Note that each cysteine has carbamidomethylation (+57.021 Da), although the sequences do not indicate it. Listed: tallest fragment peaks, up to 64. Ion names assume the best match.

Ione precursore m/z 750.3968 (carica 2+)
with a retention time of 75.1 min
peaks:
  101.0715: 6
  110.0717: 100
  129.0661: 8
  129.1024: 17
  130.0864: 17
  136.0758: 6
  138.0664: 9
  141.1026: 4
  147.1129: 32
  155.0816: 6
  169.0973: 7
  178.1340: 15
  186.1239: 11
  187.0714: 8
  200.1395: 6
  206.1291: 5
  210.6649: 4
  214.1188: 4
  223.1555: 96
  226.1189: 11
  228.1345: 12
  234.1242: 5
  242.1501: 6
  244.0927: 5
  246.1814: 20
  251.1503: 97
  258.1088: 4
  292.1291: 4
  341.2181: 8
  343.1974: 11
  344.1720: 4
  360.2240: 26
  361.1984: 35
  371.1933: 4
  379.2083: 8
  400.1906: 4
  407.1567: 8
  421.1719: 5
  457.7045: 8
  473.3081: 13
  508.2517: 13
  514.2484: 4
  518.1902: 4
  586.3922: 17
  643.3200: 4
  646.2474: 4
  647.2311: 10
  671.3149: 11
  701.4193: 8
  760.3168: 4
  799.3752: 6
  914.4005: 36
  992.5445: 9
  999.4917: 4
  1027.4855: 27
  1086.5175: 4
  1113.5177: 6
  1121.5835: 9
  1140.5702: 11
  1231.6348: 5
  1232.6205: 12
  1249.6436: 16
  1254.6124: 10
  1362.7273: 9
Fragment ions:
y1: 147.1129
y2: 246.1814
y3: 360.2240
y4: 473.3081
y5: 586.3922
y6: 701.4193
y8: 992.5445
y9: 1121.5835
y10: 1249.6436
y11: 1362.7273
b2: 251.1503
b3: 379.2083
b4: 508.2517
b5: 671.3149
b6: 799.3752
b6^2+: 400.1906
b7: 914.4005
b7^2+: 457.7045
b8: 1027.4855
b8^2+: 514.2484
b9: 1140.5702
b10: 1254.6124
y1-18: 129.1024
y1-17: 130.0864
y3-17: 343.1974
y10-18: 1231.6348
y10-17: 1232.6205
b3-18: 361.1984
a2: 223.1555
a5: 643.3200
a8: 999.4917
NV-28 internal: 186.1239
LN-28 internal: 200.1395
NV internal: 214.1188
LN internal: 228.1345
LQ internal: 242.1501
QD internal: 244.0927
QE internal: 258.1088
YQ internal: 292.1291
LLN internal: 341.2181
LQE internal: 371.1933
YQD internal: 407.1567
QEY internal: 421.1719
imm(Q): 101.0715
imm(H): 110.0717
imm(Y): 136.0758
Interpretation: HLQEYQDLLNVK (almost certain)
Backbone bonds with an ion: 11 of 11
Residues the ladder does not order: none

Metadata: The sample comes from Homo sapiens. Sample details: material: brain microvessels; extract: tryptic peptides (FASP). The digesting enzyme was trypsin. Recorded with HCD fragmentation (instrument: Q Exactive HF).